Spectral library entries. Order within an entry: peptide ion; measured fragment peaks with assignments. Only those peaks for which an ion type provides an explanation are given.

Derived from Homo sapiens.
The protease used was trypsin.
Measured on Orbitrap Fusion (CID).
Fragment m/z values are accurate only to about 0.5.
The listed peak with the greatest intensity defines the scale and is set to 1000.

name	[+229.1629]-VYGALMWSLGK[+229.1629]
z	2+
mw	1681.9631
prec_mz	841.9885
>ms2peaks
819.6 1000 y5,
950.5 833 y6,
633.4 805 y4,
864.4 624 b6,
733.4 550 b5,
620.4 516 b4,
329.2 478 b1,
433.3 454 y2,
951.5 404 y6 isotope,
634.3 398 y4 isotope,
376.2 251 y1,
1050.5 250 b7,
549.3 203 b3
//
How sure: 0.99

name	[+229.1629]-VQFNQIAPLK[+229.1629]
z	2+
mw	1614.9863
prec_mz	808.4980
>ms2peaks
1030.6 1000 b7,
586.4 997 y3,
657.5 700 y4,
959.6 601 b6,
799.9 549 precursor-H2O 2+,
376.2 389 y1,
457.3 309 b2,
898.6 226 y6,
1159.8 209 y8,
329.2 180 b1,
718.5 148 b4,
1012.7 147 y7,
846.4 135 b5,
899.5 112 y6 isotope
//
How sure: 0.99

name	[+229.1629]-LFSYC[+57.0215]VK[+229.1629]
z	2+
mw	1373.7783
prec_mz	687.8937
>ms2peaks
1032.6 1000 y6,
885.5 510 y5,
343.3 494 b1,
376.2 371 y1,
635.4 343 y3,
678.9 307 precursor-H2O 2+,
490.3 301 b2,
798.4 300 y4,
577.3 260 b3,
999.6 237 b6,
900.5 219 b5,
315.3 184 a1,
475.3 166 y2,
740.4 117 b4,
1033.6 116 y6 isotope,
549.4 79 a3,
722.4 74 b4-H2O,
462.2 71 a2,
1000.5 70 b6 isotope,
886.5 69 y5 isotope,
901.4 47 b5 isotope
//
How sure: 0.99

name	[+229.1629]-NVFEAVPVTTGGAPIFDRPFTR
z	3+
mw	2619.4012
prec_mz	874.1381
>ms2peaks
1089.9 1000 y20 2+,
338.8 835 y5 2+,
889.5 803 b6,
890.5 497 b6 isotope,
790.4 395 b5,
1139.4 361 y21 2+,
1051.6 337 y8,
520.3 334 y4,
719.5 321 b4,
951.8 317 y18 2+,
443.3 250 b2,
1223.9 220 b21 2+,
676.3 212 y5,
344.2 185 b1,
1946.3 178 b17 isotope,
868.4 150 precursor-H2O 3+,
1016.4 150 y19 2+,
1945.1 135 b17,
916.3 128 y17 2+,
521.3 122 y4 isotope,
590.3 117 b3,
1085.7 117 b8,
791.4 115 y6,
574.9 115 y9 2+,
1472.9 112 b13,
415.3 99 a2,
1474.0 83 b13 isotope,
1086.9 80 b8 isotope,
768.5 72 y14 2+
//
How sure: 0.99

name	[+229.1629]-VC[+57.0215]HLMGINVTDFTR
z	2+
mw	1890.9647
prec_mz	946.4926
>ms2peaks
1154.6 1000 b8,
739.4 796 b4,
1469.9 714 b11,
423.2 679 y3,
1153.6 638 y10,
870.5 573 b5,
1022.6 549 y9 or b7-H2O,
626.3 540 b3,
871.5 412 b5 isotope,
740.4 388 b4 isotope,
1155.6 375 b8 isotope,
1040.6 372 b7,
329.2 368 b1,
852.7 311 y7 or b5-H2O,
489.3 276 b2,
965.7 264 y8,
1266.8 256 y11,
782.7 245 y13 2+
//
How sure: 0.90